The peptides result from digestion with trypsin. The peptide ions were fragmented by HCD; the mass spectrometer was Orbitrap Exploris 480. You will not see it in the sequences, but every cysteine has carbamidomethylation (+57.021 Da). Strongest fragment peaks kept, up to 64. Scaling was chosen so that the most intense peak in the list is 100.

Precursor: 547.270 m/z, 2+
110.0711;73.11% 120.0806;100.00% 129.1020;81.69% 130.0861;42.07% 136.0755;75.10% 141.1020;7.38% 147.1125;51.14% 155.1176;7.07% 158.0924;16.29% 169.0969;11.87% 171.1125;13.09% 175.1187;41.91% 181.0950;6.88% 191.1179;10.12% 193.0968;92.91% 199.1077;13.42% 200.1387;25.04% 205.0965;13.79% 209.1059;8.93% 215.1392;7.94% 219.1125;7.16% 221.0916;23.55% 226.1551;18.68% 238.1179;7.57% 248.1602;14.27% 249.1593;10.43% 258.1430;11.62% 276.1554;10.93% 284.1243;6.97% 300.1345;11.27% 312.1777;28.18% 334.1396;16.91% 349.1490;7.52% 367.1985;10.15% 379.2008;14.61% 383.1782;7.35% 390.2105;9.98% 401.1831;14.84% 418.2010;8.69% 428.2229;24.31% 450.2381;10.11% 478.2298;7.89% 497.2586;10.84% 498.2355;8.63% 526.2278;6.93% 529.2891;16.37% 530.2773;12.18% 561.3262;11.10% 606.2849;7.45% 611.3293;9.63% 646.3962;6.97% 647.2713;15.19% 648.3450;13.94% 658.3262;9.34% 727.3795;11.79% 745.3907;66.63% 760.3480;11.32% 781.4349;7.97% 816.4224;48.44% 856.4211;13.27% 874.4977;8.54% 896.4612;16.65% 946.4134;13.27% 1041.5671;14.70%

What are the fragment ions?
129.1020 = y1-H2O | 130.0861 = y1-NH3 | 136.0755 = Y immonium | 147.1125 = y1 | 193.0968 = a2 | 221.0916 = b2 | 248.1602 = y2 | 349.1490 = b3 | 367.1985 = internal PTPA | 379.2008 = y3 | 401.1831 = internal TPAM | 428.2229 = y8-H2O++ | 450.2381 = y4 | 498.2355 = internal PTPAM | 727.3795 = y7-H2O | 745.3907 = y7 | 856.4211 = y8-NH3

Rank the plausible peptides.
{"GYQPTPAMTK": 0.99}

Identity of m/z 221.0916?
The peak at m/z 221.0916 is assigned to b2, which represents the first 2 residues (GY), charge 1+.

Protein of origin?
Epidermal growth factor receptor kinase substrate 8-like protein 2 (Eps8l2, Q99K30), residues 489 to 498.